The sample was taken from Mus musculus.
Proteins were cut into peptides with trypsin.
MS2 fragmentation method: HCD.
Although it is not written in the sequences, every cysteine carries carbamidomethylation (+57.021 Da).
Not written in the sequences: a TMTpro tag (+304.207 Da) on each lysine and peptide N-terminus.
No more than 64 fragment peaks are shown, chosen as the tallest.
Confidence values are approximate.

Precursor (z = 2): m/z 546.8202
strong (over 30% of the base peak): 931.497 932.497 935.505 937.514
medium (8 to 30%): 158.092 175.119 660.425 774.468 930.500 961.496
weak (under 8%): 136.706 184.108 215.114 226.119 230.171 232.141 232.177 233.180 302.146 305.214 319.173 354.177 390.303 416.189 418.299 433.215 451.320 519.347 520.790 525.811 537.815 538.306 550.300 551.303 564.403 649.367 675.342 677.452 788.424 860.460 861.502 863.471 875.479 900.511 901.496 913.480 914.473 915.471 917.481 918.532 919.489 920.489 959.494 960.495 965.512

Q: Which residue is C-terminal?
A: That is arginine (R).

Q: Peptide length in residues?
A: Length: 7 residues.

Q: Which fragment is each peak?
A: 175.119 (y1 +R) | 232.141 (y2 +G) | 319.173 (y3 +S) | 433.215 (y4 +N) | 675.342 (y6 +EL) | 418.299 (b1 +L) | 660.425 (b3 +EL) | 774.468 (b4 +N) | 861.502 (b5 +S) | 158.092 (y1-17) | 215.114 (y2-17) | 302.146 (y3-17) | 416.189 (y4-17) | 900.511 (b6-18) | 901.496 (b6-17) | 390.303 (a1) | 519.347 (a2) | 537.815 (precursor-18(2+)) | 538.306 (precursor-17(2+)) | 305.214 (whole tag)

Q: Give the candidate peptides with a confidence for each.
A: LELNSGR [0.95]

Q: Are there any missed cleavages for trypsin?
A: Missed sites: 0.

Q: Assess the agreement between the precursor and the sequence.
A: The calculated m/z is 546.8203, so the error is -0.1 ppm.

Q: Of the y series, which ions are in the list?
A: y1, y2, y3, y4 and y6.

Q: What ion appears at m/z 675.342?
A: Assignment for m/z 675.342: y6, i.e. the last 6 residues (ELNSGR), charge 1+.